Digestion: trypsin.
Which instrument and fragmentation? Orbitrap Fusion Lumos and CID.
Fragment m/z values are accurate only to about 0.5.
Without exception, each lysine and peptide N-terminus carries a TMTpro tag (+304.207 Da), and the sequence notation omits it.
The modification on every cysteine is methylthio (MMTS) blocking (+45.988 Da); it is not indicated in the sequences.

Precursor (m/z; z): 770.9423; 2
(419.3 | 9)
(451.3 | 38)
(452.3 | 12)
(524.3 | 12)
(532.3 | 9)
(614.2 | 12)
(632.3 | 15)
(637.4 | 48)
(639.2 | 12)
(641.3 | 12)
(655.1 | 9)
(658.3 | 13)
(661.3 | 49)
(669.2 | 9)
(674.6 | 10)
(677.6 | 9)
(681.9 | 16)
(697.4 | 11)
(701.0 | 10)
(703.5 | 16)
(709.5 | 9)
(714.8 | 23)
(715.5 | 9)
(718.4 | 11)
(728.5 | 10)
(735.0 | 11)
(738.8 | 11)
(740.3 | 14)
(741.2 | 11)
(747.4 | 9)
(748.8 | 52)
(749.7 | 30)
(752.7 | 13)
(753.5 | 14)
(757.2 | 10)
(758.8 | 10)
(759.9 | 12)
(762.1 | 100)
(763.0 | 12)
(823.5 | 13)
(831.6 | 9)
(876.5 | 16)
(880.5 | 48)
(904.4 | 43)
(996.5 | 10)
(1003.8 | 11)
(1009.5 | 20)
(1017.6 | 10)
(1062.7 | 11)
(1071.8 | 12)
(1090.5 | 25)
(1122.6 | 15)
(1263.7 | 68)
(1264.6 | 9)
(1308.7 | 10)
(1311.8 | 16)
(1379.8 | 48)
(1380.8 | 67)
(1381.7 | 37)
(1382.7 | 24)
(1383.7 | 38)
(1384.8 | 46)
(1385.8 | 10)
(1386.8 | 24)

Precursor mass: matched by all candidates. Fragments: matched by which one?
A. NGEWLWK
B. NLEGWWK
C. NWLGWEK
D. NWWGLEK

Answer B: NLEGWWK.

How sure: 0.99
Fragment matches: 419.3 = b1, 451.3 = y1, 452.3 = y1 13C, 532.3 = b2, 637.4 = y2, 661.3 = b3, 718.4 = b4, 762.1 = p-H2O^2, 823.5 = y3, 880.5 = y4, 904.4 = b5, 1009.5 = y5, 1090.5 = b6, 1122.6 = y6